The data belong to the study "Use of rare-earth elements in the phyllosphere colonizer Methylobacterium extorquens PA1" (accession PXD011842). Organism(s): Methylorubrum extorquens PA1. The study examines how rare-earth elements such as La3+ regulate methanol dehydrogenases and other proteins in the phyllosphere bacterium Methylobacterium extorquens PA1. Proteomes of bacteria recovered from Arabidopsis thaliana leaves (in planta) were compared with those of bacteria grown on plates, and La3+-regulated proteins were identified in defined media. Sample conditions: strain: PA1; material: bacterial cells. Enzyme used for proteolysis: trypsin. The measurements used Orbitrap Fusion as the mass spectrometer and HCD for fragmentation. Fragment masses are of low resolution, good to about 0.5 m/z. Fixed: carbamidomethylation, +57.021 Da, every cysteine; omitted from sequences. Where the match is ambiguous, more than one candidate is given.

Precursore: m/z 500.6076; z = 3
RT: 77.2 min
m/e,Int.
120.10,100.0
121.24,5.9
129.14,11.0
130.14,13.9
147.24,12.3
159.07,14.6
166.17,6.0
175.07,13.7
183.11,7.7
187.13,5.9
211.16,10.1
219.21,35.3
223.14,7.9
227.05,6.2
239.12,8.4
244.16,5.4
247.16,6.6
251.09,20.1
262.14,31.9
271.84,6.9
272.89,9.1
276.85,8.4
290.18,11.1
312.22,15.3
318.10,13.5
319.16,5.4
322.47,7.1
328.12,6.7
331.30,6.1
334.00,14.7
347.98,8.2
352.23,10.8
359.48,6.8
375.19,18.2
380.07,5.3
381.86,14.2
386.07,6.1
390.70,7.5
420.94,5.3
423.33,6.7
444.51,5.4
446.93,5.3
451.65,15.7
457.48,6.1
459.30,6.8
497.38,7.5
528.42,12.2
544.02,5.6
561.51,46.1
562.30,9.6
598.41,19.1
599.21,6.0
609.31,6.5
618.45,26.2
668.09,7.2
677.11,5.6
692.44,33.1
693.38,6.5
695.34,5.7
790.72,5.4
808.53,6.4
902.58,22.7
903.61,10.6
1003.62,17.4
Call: FVLHTPLMWIDK
Match confidence: almost certain
Alternatives: none
Mods: none
Molecular formula: C73H110N16O16S
Calculated monoisotopic mass: 1498.8006 Da
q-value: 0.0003
Protein match: 7-cyano-7-deazaguanine synthase (queC, A9W222)
Protein positions: 169-180
Species: Methylorubrum extorquens
Neutral mass: 1498.801 Da
Residues whose order the peaks leave open: L3-H4, W9-I10
Annotated peaks:
147.24  y1
262.14  y2
561.51  y4
692.44  y5
902.58  y7
1003.62  y8
677.11  y11^2
247.16  b2
497.38  b4
598.41  b5
695.34  b6
808.53  b7
129.14  y1-H2O
130.14  y1-NH3
244.16  y2-H2O
618.45  y10-H2O^2
219.21  a2
375.19  y3 or y9-H2O^3
451.65  y7^2 or y11^3
120.10  immonium F
159.07  immonium W
693.38  y5 iso1
903.61  y7 iso1